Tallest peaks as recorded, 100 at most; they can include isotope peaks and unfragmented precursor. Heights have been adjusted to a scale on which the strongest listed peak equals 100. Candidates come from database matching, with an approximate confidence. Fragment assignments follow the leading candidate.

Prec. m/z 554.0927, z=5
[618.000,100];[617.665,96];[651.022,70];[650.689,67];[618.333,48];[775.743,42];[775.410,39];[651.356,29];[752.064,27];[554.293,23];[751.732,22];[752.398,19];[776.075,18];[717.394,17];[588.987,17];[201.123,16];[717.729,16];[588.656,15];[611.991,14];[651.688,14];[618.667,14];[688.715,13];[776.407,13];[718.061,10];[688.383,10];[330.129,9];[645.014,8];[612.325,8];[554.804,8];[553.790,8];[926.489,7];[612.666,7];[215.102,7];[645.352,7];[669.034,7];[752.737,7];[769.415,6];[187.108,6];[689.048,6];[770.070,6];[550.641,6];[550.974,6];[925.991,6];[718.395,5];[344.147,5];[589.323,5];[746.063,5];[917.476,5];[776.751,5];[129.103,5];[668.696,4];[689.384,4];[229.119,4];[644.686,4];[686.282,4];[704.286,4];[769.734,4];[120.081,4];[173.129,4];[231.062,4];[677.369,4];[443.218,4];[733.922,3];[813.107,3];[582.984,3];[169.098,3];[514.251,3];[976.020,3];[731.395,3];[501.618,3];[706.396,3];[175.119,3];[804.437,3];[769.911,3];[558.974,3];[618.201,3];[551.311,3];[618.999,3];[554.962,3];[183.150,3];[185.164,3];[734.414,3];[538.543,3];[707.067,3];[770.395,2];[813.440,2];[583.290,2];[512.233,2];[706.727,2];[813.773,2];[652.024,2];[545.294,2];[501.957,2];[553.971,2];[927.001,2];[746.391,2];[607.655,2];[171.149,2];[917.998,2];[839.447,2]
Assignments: 175.119 -> y1, 501.618 -> y11(3+), 550.641 -> y12(3+), 588.656 -> y13(3+), 925.991 -> y14(2+), 617.665 -> y14(3+), 650.689 -> y15(3+), 688.383 -> y16(3+), 717.394 -> y17(3+), 751.732 -> y18(3+), 775.410 -> y19(3+), 813.107 -> y20(3+), 215.102 -> b2, 330.129 -> b3, 443.218 -> b4, 514.251 -> b5, 917.476 -> y14-NH3(2+), 686.282 -> b7-H2O, 187.108 -> a2, 173.129 -> int SL-CO, 201.123 -> int SL, 229.119 -> int DI, 231.062 -> int DD, 344.147 -> int DDI, 120.081 -> imm. F, 501.957 -> y11(3+) isotope, 550.974 -> y12(3+) isotope, 551.311 -> y12(3+) 2nd isotope, 588.987 -> y13(3+) isotope, 589.323 -> y13(3+) 2nd isotope, 618.000 -> y14(3+) isotope, 618.333 -> y14(3+) 2nd isotope, 618.667 -> y14(3+) 3rd isotope, 651.022 -> y15(3+) isotope, 651.356 -> y15(3+) 2nd isotope, 651.688 -> y15(3+) 3rd isotope, 688.715 -> y16(3+) isotope, 689.048 -> y16(3+) 2nd isotope, 689.384 -> y16(3+) 3rd isotope, 717.729 -> y17(3+) isotope, 718.061 -> y17(3+) 2nd isotope, 718.395 -> y17(3+) 3rd isotope, 752.064 -> y18(3+) isotope, 752.398 -> y18(3+) 2nd isotope, 752.737 -> y18(3+) 3rd isotope, 775.743 -> y19(3+) isotope, 776.075 -> y19(3+) 2nd isotope, 776.407 -> y19(3+) 3rd isotope, 813.440 -> y20(3+) isotope, 813.773 -> y20(3+) 2nd isotope, 926.489 -> y14(2+) isotope
Putative peptide: VDDIACSLVSNFMEKLRRLHTYR, very high, 99%
Molecular formula: C120H196N36O35S2
Bonds covered: 12 of 22
Protein match: Formate acetyltransferase (Amuc_1543, B2ULH7)
Species: Akkermansia muciniphila
Precursor neutral mass: 2765.427 Da
Order taken from the database: V1-D2, M13-Y22

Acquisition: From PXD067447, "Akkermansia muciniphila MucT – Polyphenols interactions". Species sampled: Akkermansia muciniphila ATCC BAA-835. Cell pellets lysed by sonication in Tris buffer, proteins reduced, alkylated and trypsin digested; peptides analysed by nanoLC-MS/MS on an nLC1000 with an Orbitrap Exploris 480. The sample: strain: MucT (ATCC BAA-835); material: cells; medium: basal medium; treatment: vehicle control; time: 21 h. Protease for the digest: trypsin. Instrument = Orbitrap Exploris 480; fragmentation = HCD.